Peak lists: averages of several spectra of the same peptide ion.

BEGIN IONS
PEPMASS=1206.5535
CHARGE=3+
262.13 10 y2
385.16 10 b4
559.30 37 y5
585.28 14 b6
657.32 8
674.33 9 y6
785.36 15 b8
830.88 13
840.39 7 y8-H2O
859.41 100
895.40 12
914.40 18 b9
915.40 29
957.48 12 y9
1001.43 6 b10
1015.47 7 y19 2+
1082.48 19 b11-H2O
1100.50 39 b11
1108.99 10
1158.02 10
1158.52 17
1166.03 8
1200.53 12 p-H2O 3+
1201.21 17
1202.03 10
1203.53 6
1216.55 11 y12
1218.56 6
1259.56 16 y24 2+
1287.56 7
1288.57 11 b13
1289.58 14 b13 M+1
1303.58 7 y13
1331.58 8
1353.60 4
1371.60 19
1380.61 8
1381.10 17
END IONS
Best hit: PSEASLAEESVSTN(+0.98)GQQIEQEVSGDSVPSDPSIDK
Probability: 75%
Lower-ranked matches: PSEASLAEESVSTNGQ(+0.98)QIEQEVSGDSVPSDPSIDK - 5%; none of these - 20%

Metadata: Taxonomy: Zea mays. Acquired with CID fragmentation.